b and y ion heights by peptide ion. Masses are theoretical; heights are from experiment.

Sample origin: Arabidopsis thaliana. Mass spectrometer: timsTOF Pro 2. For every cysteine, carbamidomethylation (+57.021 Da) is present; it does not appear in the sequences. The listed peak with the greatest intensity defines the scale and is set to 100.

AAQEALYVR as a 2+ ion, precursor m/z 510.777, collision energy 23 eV
{400.183, 66} b4
{471.220, 69} b5
{550.335, 93} y4
{621.372, 100} y5
{750.414, 68} y6
{878.473, 97} y7

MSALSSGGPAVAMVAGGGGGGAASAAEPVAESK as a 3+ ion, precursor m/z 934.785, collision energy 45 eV
{434.225, 54} y4
{630.346, 49} y6
{634.286, 58} b7
{691.308, 64} b8
{759.388, 71} y7
{772.371, 34} y19++
{830.425, 44} y8
{859.398, 88} b10
{901.463, 56} y9
{958.466, 100} b11
{988.495, 62} y10
{1029.503, 59} b12
{1059.532, 86} y11
{1160.544, 57} b13
{1187.590, 97} y13
{1244.612, 25} y14
{1259.612, 18} b14
{1472.698, 27} y18

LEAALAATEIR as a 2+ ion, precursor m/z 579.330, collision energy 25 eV
{243.134, 46} b2
{314.171, 76} b3
{385.208, 29} b4
{417.246, 22} y3
{498.292, 26} b5
{518.293, 54} y4
{569.329, 21} b6
{589.330, 59} y5
{660.367, 88} y6
{773.452, 100} y7
{844.489, 43} y8
{915.526, 33} y9

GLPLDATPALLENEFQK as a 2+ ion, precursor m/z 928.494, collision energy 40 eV
{268.166, 41} b3
{567.314, 100} b6
{665.325, 26} y5
{668.361, 50} b7
{794.368, 27} y6
{836.451, 45} b9
{907.452, 31} y7
{1020.536, 24} y8
{1091.573, 16} y9
{1188.626, 33} y10
{1289.674, 30} y11
{1360.711, 3} y12

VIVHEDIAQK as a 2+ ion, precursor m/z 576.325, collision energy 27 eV
{574.320, 100} y5
{703.362, 61} y6
{806.441, 53} b7
{840.421, 32} y7
{939.489, 47} y8
{1005.536, 24} b9

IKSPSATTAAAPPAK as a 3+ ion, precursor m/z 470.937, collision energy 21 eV
{329.218, 70} b3
{412.255, 78} y4
{429.240, 51} b9++
{483.293, 54} y5
{554.330, 71} y6
{584.340, 38} b6
{625.367, 78} y7
{632.848, 100} b14++
{649.359, 67} y14++
{685.388, 56} b7
{726.414, 40} y8
{827.462, 73} y9

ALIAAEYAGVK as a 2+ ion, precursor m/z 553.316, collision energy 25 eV
{537.303, 61} y5
{666.346, 23} y6
{737.383, 38} y7
{808.420, 100} y8
{921.504, 53} y9

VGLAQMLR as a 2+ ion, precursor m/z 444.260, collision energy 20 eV
{341.218, 66} b4
{419.243, 40} y3
{547.302, 72} y4
{618.339, 81} y5
{713.401, 42} b7
{731.423, 60} y6
{788.445, 100} y7

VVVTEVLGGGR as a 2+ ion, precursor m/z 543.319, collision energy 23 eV
{346.183, 63} y4
{399.260, 100} b4
{459.267, 54} y5
{528.303, 74} b5
{558.336, 56} y6
{627.371, 53} b6
{687.378, 45} y7
{740.455, 29} b7
{788.426, 57} y8
{797.477, 45} b8
{887.495, 79} y9

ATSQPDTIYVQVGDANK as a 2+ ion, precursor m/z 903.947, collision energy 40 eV
{332.193, 59} y3
{388.183, 79} b4
{504.241, 75} y5
{603.310, 34} y6
{701.310, 78} b7
{731.368, 100} y7
{814.394, 47} b8
{830.437, 30} y8
{977.457, 74} b9
{993.500, 17} y9
{1106.584, 56} y10
{1207.632, 39} y11
{1419.711, 25} y13

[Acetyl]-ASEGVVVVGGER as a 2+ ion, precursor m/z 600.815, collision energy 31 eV
{361.183, 48} y3
{387.151, 48} b4
{418.204, 31} y4
{486.219, 31} b5
{517.273, 54} y5
{585.288, 42} b6
{616.341, 100} y6
{684.356, 20} b7
{715.410, 42} y7
{814.478, 24} y8
{871.500, 94} y9
{1087.574, 32} y11

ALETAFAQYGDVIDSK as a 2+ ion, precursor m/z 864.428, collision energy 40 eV
{314.171, 45} b3
{349.172, 75} y3
{415.219, 72} b4
{462.256, 63} y4
{486.256, 100} b5
{561.324, 71} y5
{633.324, 83} b6
{704.361, 24} b7
{733.373, 64} y7
{896.436, 55} y8
{995.483, 38} b9
{1024.495, 74} y9
{1095.532, 77} y10
{1242.600, 86} y11
{1313.637, 20} y12
{1414.685, 22} y13

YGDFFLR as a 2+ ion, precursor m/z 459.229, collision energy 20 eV
{221.092, 76} b2
{288.203, 59} y2
{336.119, 100} b3
{435.271, 80} y3
{483.187, 63} b4
{582.340, 91} y4
{697.367, 88} y5
{754.388, 95} y6

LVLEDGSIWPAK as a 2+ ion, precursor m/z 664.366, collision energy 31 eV
{315.203, 65} y3
{326.244, 100} b3
{570.313, 25} b5
{758.420, 77} y7
{873.446, 22} y8
{1002.489, 66} y9
{1115.573, 31} y10